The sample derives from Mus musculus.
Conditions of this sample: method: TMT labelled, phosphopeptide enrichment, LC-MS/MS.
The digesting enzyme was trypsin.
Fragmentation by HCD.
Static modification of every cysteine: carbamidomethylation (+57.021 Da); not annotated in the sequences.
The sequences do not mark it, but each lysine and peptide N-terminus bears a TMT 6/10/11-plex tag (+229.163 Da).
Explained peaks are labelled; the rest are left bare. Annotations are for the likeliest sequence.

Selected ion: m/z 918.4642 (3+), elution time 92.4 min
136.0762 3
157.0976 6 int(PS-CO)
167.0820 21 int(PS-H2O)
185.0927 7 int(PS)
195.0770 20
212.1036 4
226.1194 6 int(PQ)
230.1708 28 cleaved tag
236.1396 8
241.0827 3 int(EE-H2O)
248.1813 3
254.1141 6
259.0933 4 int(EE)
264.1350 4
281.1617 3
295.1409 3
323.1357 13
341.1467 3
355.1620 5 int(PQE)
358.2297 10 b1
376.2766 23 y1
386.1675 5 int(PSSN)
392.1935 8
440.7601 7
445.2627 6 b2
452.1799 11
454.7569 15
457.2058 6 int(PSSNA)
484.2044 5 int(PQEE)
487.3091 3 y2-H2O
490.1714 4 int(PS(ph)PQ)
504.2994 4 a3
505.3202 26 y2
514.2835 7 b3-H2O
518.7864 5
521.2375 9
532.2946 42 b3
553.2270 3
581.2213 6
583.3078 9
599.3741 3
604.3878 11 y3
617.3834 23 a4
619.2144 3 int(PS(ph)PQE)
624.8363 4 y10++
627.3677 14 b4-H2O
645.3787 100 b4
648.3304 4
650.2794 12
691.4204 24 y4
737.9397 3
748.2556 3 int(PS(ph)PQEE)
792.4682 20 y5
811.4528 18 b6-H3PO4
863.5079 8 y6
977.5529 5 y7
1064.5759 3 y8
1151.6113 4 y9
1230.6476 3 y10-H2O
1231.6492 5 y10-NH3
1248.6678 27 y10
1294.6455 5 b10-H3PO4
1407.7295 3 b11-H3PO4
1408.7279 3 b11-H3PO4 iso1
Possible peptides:
* QSSLPS(ph)PQEELPSSNATSVEK (99%)
Modified residues: phosphorylation on S6
Error: +4.9 ppm
Intensity explained: 76%
Bond coverage: 14 of 20
Source protein: ubiquitinyl hydrolase 1 (Usp35, M0QWN7)
Species: Mus musculus
Residues whose order the peaks leave open: P5-L11